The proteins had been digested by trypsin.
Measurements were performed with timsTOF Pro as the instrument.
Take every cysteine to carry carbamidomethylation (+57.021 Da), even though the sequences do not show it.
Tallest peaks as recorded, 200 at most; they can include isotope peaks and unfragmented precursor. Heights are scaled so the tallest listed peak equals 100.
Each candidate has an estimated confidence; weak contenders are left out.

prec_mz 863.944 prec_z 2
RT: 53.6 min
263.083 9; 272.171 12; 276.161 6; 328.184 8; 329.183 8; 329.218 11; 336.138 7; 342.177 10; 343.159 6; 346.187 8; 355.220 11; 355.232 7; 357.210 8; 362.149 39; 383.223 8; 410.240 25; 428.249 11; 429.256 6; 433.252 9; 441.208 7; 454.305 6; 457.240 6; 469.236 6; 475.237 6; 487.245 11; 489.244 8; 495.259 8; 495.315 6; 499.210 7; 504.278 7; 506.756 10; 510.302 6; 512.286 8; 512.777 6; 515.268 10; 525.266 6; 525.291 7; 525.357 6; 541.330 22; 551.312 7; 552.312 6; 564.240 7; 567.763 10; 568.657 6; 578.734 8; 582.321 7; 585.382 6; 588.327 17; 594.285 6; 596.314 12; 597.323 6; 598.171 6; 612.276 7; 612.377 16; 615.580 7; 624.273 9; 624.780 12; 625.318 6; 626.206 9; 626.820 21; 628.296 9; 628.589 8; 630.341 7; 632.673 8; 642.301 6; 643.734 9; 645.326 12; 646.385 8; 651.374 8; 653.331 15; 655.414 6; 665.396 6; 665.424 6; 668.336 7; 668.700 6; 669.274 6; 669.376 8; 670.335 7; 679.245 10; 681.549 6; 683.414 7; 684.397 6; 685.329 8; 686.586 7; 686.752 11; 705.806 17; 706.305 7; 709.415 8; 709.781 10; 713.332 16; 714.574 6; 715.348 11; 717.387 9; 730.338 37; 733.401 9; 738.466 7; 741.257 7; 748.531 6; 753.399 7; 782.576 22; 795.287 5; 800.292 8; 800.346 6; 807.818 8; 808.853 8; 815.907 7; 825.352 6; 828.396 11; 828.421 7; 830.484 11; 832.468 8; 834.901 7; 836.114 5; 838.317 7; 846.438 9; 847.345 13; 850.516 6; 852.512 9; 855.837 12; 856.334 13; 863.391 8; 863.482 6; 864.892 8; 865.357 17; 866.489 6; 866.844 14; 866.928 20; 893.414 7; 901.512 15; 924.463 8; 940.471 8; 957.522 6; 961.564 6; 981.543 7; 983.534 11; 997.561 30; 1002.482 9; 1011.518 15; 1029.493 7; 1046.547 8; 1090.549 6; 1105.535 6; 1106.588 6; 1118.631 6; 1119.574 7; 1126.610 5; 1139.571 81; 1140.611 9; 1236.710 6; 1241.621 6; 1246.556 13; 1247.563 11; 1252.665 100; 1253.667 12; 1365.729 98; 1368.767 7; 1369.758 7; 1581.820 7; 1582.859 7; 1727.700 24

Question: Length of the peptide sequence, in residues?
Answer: Residue count: 17.

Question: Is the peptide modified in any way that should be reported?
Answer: None.

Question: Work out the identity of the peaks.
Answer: 263.083 = y_2, 362.149 = y_3, 475.237 = y_4, 588.327 = y_5, 997.561 = y_9, 487.245 = b_6, 730.338 = b_8, 940.471 = b_10, 1011.518 = b_11, 1139.571 = b_12, 1252.665 = b_13, 1365.729 = b_14, 469.236 = b_6-H2O, 329.183 = int ASAV, 343.159 = int VDQ, 355.232 = int QLI, 410.240 = int QPLA, 454.305 = int QLIV, 1253.667 = b_13 iso1

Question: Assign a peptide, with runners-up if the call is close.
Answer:
- TGASAVDQPLAQLIVDE 0.99

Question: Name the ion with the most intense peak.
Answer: The ion b_13 accounts for m/z 1252.665: the first 13 residues (TGASAVDQPLAQL), charge 1+.

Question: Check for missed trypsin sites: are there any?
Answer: Zero.

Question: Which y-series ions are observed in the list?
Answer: y2, y3, y4, y5 and y9.